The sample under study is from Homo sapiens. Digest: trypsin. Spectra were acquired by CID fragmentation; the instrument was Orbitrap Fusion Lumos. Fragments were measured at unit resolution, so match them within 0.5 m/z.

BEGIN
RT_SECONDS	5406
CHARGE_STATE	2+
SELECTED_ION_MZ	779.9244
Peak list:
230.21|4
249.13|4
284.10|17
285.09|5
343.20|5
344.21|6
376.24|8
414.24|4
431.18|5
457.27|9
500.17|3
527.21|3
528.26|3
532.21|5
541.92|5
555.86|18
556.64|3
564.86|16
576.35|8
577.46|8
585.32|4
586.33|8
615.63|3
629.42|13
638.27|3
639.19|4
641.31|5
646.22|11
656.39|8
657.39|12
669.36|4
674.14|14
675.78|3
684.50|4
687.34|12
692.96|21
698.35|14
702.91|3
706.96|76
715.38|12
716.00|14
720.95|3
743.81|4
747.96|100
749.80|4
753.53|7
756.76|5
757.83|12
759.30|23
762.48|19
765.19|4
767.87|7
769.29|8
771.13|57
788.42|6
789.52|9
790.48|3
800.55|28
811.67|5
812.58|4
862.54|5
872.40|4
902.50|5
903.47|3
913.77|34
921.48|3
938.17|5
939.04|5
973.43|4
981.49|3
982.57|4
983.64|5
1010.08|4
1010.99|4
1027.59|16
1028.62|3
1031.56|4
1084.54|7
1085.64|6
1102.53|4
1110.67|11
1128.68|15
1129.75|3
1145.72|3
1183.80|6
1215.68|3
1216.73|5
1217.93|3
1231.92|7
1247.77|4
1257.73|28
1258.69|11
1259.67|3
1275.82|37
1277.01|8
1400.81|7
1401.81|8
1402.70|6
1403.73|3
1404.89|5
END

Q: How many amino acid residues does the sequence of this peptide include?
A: Residues: 11.

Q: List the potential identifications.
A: {"[+229.1629]-NIETIINTFHQ": "confident"}

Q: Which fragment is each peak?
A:
* 706.96 = b10++
* 771.13 = precursor-H2O++
* 1275.82 = b9
* 913.77 = b6
* 1257.73 = b9-H2O
* 800.55 = b5
* 759.30 = y6
* 284.10 = y2
* 1027.59 = b7
* 1128.68 = b8
* 687.34 = b4
* 1110.67 = b8-H2O
* 646.22 = y5
* 457.27 = b2
* 1277.01 = b9 isotope
* 586.33 = b3
* 1084.54 = y9-H2O
* 344.21 = b1
* 431.18 = y3
* 532.21 = y4
* 973.43 = y8
* 669.36 = b4-H2O
* 414.24 = y3-NH3
* 872.40 = y7
* 1102.53 = y9
* 1215.68 = y10
* 1129.75 = b8 isotope
* 1028.62 = b7 isotope